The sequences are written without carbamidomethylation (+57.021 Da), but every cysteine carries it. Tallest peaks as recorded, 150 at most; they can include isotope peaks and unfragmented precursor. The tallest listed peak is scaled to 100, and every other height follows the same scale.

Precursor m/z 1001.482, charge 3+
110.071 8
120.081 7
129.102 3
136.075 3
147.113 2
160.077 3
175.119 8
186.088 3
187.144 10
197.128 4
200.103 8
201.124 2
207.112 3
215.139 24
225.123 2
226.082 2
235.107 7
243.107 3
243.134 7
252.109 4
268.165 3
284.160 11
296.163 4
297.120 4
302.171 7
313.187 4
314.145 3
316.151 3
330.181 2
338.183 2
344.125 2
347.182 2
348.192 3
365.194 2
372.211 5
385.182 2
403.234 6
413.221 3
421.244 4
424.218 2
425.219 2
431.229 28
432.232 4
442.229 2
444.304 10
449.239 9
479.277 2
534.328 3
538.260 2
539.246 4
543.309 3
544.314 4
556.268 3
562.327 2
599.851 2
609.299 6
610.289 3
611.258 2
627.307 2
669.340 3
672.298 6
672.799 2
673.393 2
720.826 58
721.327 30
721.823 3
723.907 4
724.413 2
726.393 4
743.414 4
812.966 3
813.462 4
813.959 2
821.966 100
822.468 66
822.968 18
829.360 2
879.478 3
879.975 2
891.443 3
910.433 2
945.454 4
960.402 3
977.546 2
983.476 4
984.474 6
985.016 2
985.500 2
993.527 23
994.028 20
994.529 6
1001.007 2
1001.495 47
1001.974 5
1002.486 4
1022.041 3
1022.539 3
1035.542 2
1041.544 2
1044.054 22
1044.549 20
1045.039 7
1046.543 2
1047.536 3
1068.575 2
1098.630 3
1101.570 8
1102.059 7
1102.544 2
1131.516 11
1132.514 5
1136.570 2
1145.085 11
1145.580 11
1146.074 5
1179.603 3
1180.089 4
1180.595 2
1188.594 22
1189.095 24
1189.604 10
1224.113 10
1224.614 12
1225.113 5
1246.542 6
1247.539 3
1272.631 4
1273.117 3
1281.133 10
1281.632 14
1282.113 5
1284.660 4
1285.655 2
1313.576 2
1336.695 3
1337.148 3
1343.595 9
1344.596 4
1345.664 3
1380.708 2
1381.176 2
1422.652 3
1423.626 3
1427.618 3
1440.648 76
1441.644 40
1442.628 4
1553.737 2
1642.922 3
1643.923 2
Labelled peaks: y1 = 175.119; y2 = 338.183; y3 = 425.219; y5 = 669.340; y7 = 945.454; y9 = 1131.516; y10 = 1246.542; y11 = 1343.595; y11++ = 672.298; y12 = 1440.648; y12++ = 720.826; y13 = 1553.737; b2 = 201.124; b9 = 1102.544; b21++ = 1224.113; y12-H2O = 1422.652; y12-NH3 = 1423.626; b8-H2O = 983.476; internal TIS-H2O = 284.160; internal TIS = 302.171; internal ISF-H2O = 330.181; internal ISF = 348.192; internal TISF = 449.239; Imm-F = 120.081; Imm-Y = 136.075; y11++ M+1 = 672.799; y12++ M+1 = 721.327; y12++ M+2 = 721.823; y9 M+1 = 1132.514; b21++ M+1 = 1224.614; b21++ M+2 = 1225.113; y10 M+1 = 1247.539; y11 M+1 = 1344.596; y12 M+1 = 1441.644
Likeliest peptide: LSRFEN(-17.03)DRTISFIPPDGEFELMSYR 0.65; alternatively anything else 0.35

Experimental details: Source species: Mus musculus. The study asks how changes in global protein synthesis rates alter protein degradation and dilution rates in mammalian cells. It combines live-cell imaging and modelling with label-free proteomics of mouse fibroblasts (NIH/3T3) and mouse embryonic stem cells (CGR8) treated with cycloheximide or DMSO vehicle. The sample was digested using trypsin. Instrument: Orbitrap Exploris 480 (fragmentation by HCD).